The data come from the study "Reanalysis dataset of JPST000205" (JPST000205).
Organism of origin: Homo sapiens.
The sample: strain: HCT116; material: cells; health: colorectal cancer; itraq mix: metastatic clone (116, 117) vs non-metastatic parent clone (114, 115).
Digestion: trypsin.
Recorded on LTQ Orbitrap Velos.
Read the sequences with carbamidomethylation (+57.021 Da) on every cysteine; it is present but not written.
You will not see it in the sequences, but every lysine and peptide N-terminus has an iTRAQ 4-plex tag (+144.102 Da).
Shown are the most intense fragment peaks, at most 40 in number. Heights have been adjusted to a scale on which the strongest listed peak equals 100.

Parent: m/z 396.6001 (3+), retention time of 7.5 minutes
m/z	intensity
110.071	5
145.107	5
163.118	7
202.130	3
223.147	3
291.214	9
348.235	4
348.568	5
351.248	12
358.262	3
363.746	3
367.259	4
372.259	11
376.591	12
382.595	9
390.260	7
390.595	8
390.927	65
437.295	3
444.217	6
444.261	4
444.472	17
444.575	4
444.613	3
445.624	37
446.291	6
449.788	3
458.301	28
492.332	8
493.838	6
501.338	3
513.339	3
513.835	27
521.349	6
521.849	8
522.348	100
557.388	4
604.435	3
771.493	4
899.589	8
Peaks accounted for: 390.927 is prec-NH3+++, 372.259 is b4++, 291.214 is y1, 390.595 is prec-H2O+++, 493.838 is y6++, 145.107 is intact tag, 348.235 is y2, 363.746 is b4-NH3++, 437.295 is y5++, 202.130 is b1, 223.147 is y3++
Possible peptides:
1. GLKRPGK	strong
Mods: only the fixed ones | Formula: C45[13C]9H98N15[15N]3O11 | Share of listed intensity explained: 26% | Bond coverage: 5 of 6 | Neutral mass: 1186.778 Da | Order taken from the database: K3-R4